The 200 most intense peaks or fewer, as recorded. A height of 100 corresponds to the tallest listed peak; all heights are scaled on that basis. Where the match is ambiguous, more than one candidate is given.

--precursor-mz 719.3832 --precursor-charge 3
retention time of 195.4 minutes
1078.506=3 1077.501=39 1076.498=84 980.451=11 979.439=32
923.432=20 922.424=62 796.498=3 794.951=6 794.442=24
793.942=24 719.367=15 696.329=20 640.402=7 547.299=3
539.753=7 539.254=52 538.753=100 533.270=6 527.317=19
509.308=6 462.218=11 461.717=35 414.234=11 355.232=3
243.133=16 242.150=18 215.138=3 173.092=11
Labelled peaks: 173.092 = b2, 242.150 = int IQ, 355.232 = int IQL, 414.234 = b4, 461.717 = y7^2+, 462.218 = y7^2+ M+1, 509.308 = b5-H2O, 527.317 = b5, 533.270 = y4, 538.753 = y9^2+, 539.254 = y9^2+ M+1, 539.753 = y9^2+ M+2, 640.402 = b6, 696.329 = y5, 796.498 = b8, 922.424 = y7, 923.432 = y7 M+1, 979.439 = y8, 980.451 = y8 M+1, 1076.498 = y9, 1077.501 = y9 M+1, 1078.506 = y9 M+2
First choice: TAIQLIVGLGNPGPEYEQTR (almost certain)
Mods: none | Chemical formula: C95H154N26O31 | Calculated mass: 2155.1273 Da | Precursor mass error: +0.2 ppm | Bond coverage: 10 of 19 | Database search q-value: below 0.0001 | Protein match: Peptidyl-tRNA hydrolase (pth, Q88PX8) | Neutral mass: 2155.128 Da | Residues whose order the peaks leave open: T1-A2, I3-Q4, V7-G8, L9-N11, P14-E15, E17-R20

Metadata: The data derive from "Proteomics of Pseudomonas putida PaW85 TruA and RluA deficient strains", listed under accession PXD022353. The sample originates from Pseudomonas putida KT2440. Experimental condition: strain: PaW85 (KT2440 isogenic); material: whole cells; genotype: rluA deletion; medium: M9 glucose + casamino acids; time: mid-log phase. Proteolysis: trypsin. Instrument | LTQ Orbitrap XL.